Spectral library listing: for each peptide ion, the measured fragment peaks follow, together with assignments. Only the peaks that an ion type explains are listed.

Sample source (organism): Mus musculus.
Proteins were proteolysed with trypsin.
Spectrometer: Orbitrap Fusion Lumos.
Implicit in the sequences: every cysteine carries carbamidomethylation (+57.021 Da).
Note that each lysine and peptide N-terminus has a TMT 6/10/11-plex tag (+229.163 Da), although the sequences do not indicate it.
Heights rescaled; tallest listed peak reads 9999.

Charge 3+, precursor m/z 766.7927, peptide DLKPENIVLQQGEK
1. mz:230.170 int:7304 <intact tag>
2. mz:242.149 int:582 <LQ internal>
3. mz:345.197 int:1654 <b1>
4. mz:376.275 int:3645 <y1>
5. mz:458.281 int:902 <b2>
6. mz:505.317 int:1232 <y2>
7. mz:562.340 int:3755 <y3>
8. mz:673.372 int:956 <y4-NH3>
9. mz:690.398 int:2531 <y4>
10. mz:800.444 int:576 <y5-H2O>
11. mz:801.430 int:1294 <y5-NH3>
12. mz:815.539 int:2187 <b3>
13. mz:818.457 int:1338 <y5>
14. mz:931.540 int:2961 <y6>
15. mz:1030.608 int:803 <y7>
16. mz:1041.633 int:2365 <b5>
17. mz:1155.676 int:9999 <b6>
18. mz:1240.766 int:6205 <a7>
19. mz:1268.760 int:6757 <b7>
20. mz:1367.829 int:4643 <b8>
21. mz:1480.914 int:1961 <b9>
22. mz:1483.825 int:677 <y11>
23. mz:1608.974 int:961 <b10>
Reliability: 0.99

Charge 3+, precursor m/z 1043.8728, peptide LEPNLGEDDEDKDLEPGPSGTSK
1. mz:212.103 int:707 <PN internal>
2. mz:230.170 int:9999 <intact tag>
3. mz:315.259 int:1517 <a1>
4. mz:343.254 int:3105 <b1>
5. mz:376.275 int:1197 <y1>
6. mz:444.302 int:2178 <a2>
7. mz:463.307 int:1105 <y2>
8. mz:472.296 int:5537 <b2>
9. mz:621.376 int:914 <y4>
10. mz:655.396 int:665 <a4>
11. mz:683.392 int:871 <b4>
12. mz:717.359 int:638 <DEDK internal>
13. mz:805.460 int:1548 <y6>
14. mz:862.485 int:922 <y7>
15. mz:959.534 int:5615 <y8>
16. mz:1088.573 int:712 <y9>
17. mz:1097.562 int:743 <b8>
18. mz:1456.662 int:633 <b11>
Reliability: 0.99